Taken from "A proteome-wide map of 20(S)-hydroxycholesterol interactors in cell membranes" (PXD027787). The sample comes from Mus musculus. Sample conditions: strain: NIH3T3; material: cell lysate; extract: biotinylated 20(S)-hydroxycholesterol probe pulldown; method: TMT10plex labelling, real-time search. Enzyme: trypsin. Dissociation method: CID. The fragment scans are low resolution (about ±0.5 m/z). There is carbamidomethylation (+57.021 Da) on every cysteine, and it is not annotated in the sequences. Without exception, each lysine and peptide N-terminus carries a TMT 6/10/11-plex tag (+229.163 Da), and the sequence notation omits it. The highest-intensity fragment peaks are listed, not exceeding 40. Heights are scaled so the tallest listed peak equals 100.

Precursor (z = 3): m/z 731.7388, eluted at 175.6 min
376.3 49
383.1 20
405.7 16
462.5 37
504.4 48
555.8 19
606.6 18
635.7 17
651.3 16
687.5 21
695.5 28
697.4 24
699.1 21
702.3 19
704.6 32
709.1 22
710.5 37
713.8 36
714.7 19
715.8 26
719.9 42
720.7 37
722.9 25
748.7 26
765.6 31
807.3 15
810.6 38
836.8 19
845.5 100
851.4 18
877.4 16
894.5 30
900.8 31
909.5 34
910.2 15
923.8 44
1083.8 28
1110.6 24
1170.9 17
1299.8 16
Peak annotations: 376.3 -> y1 | 462.5 -> b6^2 | 504.4 -> y2 | 555.8 -> y7^2 | 635.7 -> y8^2 | 651.3 -> y3 | 697.4 -> b4 | 765.6 -> y4 | 810.6 -> b5 | 836.8 -> b12-18^2 | 845.5 -> b12^2 | 877.4 -> y5-17 | 894.5 -> y5 | 900.8 -> b13-18^2 | 909.5 -> b13^2 | 923.8 -> b6 | 1083.8 -> b7 | 1110.6 -> y7 | 1170.9 -> b8 | 1299.8 -> b9
Likeliest peptide: QLLLLLCSEENM(ox)QK
ID confidence: 99%
Mods: oxidation on M12; Elemental formula: C89[13C]8H167N21[15N]2O29S2; Theoretical neutral mass: 2192.1951 Da; Error: -0.2 ppm; Explained intensity: 56%; Cleavages seen: 10 of 13